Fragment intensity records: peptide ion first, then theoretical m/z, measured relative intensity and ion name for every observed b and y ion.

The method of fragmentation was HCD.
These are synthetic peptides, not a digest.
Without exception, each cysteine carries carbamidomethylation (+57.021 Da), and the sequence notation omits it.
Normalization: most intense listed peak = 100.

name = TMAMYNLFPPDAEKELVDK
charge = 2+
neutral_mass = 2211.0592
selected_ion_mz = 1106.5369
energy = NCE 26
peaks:
m_z 147.113, h 1, assignment y_1
m_z 233.095, h 1, assignment b_2
m_z 262.140, h 6, assignment y_2
m_z 304.133, h 8, assignment b_3
m_z 361.208, h 4, assignment y_3
m_z 435.173, h 4, assignment b_4
m_z 474.292, h 2, assignment y_4
m_z 598.236, h 4, assignment b_5
m_z 603.335, h 1, assignment y_5
m_z 620.825, h 2, assignment y_11²⁺
m_z 712.279, h 4, assignment b_6
m_z 731.430, h 2, assignment y_6
m_z 807.922, h 3, assignment y_14²⁺
m_z 825.363, h 16, assignment b_7
m_z 889.454, h 4, assignment y_15²⁺
m_z 926.436, h 1, assignment b_16²⁺
m_z 931.509, h 5, assignment y_8
m_z 954.974, h 3, assignment y_16²⁺
m_z 972.432, h 14, assignment b_8
m_z 975.971, h 1, assignment b_17²⁺
m_z 990.493, h 6, assignment y_17²⁺
m_z 1033.484, h 3, assignment b_18²⁺
m_z 1143.589, h 5, assignment y_10
m_z 1240.642, h 100, assignment y_11
m_z 1387.710, h 20, assignment y_12
m_z 1500.794, h 5, assignment y_13
m_z 1614.837, h 5, assignment y_14

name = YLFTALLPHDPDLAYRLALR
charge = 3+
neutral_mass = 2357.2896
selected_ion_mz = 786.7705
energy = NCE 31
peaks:
m_z 175.119, h 10, assignment y_1
m_z 277.155, h 16, assignment b_2
m_z 288.203, h 3, assignment y_2
m_z 424.223, h 3, assignment b_3
m_z 488.309, h 16, assignment y_8²⁺
m_z 594.348, h 59, assignment y_10²⁺
m_z 596.308, h 4, assignment b_5
m_z 651.862, h 12, assignment y_11²⁺
m_z 709.392, h 4, assignment b_6
m_z 720.391, h 4, assignment y_12²⁺
m_z 768.918, h 100, assignment y_13²⁺
m_z 825.460, h 29, assignment y_14²⁺
m_z 882.002, h 17, assignment y_15²⁺
m_z 917.520, h 18, assignment y_16²⁺
m_z 968.044, h 17, assignment y_17²⁺
m_z 975.610, h 5, assignment y_8
m_z 1041.578, h 18, assignment y_18²⁺
m_z 1187.690, h 12, assignment y_10

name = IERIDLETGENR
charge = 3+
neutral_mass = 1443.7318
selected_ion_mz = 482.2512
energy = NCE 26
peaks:
m_z 175.119, h 4, assignment y_1
m_z 238.117, h 2, assignment y_4²⁺
m_z 243.134, h 6, assignment b_2
m_z 288.640, h 19, assignment y_5²⁺
m_z 289.162, h 16, assignment y_2
m_z 314.177, h 16, assignment b_5²⁺
m_z 370.719, h 4, assignment b_6²⁺
m_z 399.235, h 5, assignment b_3
m_z 418.204, h 14, assignment y_3
m_z 435.240, h 7, assignment b_7²⁺
m_z 475.226, h 69, assignment y_4
m_z 485.764, h 4, assignment b_8²⁺
m_z 512.319, h 3, assignment b_4
m_z 576.274, h 100, assignment y_5
m_z 601.810, h 10, assignment y_10²⁺
m_z 627.346, h 66, assignment b_5
m_z 635.817, h 1, assignment b_11²⁺
m_z 666.331, h 24, assignment y_11²⁺
m_z 705.316, h 17, assignment y_6
m_z 740.430, h 49, assignment b_6
m_z 818.400, h 3, assignment y_7
m_z 869.473, h 38, assignment b_7
m_z 933.427, h 1, assignment y_8
m_z 970.520, h 1, assignment b_8

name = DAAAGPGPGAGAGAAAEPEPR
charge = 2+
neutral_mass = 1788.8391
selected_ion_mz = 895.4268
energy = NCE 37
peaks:
m_z 175.119, h 10, assignment y_1
m_z 187.071, h 30, assignment b_2
m_z 258.108, h 30, assignment b_3
m_z 272.172, h 100, assignment y_2
m_z 329.146, h 3, assignment b_4
m_z 386.167, h 4, assignment b_5
m_z 401.214, h 1, assignment y_3
m_z 483.220, h 1, assignment b_6
m_z 498.267, h 82, assignment y_4
m_z 540.241, h 1, assignment b_7
m_z 625.810, h 19, assignment y_14²⁺
m_z 627.310, h 9, assignment y_5
m_z 637.294, h 2, assignment b_8
m_z 654.321, h 4, assignment y_15²⁺
m_z 698.347, h 14, assignment y_6
m_z 702.847, h 13, assignment y_16²⁺
m_z 731.358, h 4, assignment y_17²⁺
m_z 765.353, h 1, assignment b_10
m_z 769.384, h 18, assignment y_7
m_z 840.421, h 11, assignment y_8
m_z 897.442, h 43, assignment y_9
m_z 968.480, h 18, assignment y_10
m_z 1025.501, h 61, assignment y_11
m_z 1096.538, h 19, assignment y_12
m_z 1153.560, h 19, assignment y_13
m_z 1250.612, h 37, assignment y_14
m_z 1307.634, h 22, assignment y_15
m_z 1404.687, h 22, assignment y_16
m_z 1461.708, h 13, assignment y_17
m_z 1532.745, h 2, assignment y_18

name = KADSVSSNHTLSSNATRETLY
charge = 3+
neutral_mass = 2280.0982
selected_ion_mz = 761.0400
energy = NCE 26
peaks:
m_z 182.081, h 28, assignment y_1
m_z 200.139, h 8, assignment b_2
m_z 295.165, h 17, assignment y_2
m_z 315.166, h 14, assignment b_3
m_z 463.720, h 33, assignment b_9²⁺
m_z 501.267, h 9, assignment b_5
m_z 514.244, h 100, assignment b_10²⁺
m_z 570.786, h 50, assignment b_11²⁺
m_z 571.278, h 23, assignment y_10²⁺
m_z 588.299, h 5, assignment b_6
m_z 614.302, h 31, assignment b_12²⁺
m_z 657.818, h 7, assignment b_13²⁺
m_z 681.357, h 7, assignment y_5
m_z 714.839, h 16, assignment b_14²⁺
m_z 746.873, h 8, assignment y_13²⁺
m_z 750.358, h 25, assignment b_15²⁺
m_z 782.404, h 15, assignment y_6
m_z 789.374, h 12, assignment b_8
m_z 800.882, h 7, assignment b_16²⁺
m_z 853.441, h 16, assignment y_7
m_z 878.932, h 14, assignment b_17²⁺
m_z 890.927, h 18, assignment y_16²⁺
m_z 926.433, h 10, assignment b_9
m_z 940.461, h 6, assignment y_17²⁺
m_z 943.454, h 14, assignment b_18²⁺
m_z 967.484, h 19, assignment y_8
m_z 983.977, h 23, assignment y_18²⁺
m_z 993.977, h 47, assignment b_19²⁺
m_z 1041.490, h 37, assignment y_19²⁺
m_z 1050.519, h 40, assignment b_20²⁺
m_z 1054.516, h 28, assignment y_9
m_z 1077.009, h 40, assignment y_20²⁺
m_z 1141.548, h 73, assignment y_10
m_z 1254.632, h 40, assignment y_11
m_z 1355.680, h 17, assignment y_12

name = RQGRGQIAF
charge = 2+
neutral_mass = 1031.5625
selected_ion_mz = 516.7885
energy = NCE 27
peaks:
m_z 166.086, h 30, assignment y_1
m_z 237.123, h 37, assignment y_2
m_z 249.648, h 13, assignment b_4²⁺
m_z 278.159, h 9, assignment b_5²⁺
m_z 285.167, h 7, assignment b_2
m_z 342.188, h 17, assignment b_3
m_z 398.730, h 25, assignment b_7²⁺
m_z 434.249, h 100, assignment b_8²⁺
m_z 478.266, h 4, assignment y_4
m_z 498.290, h 9, assignment b_4
m_z 748.410, h 7, assignment y_7
m_z 876.469, h 32, assignment y_8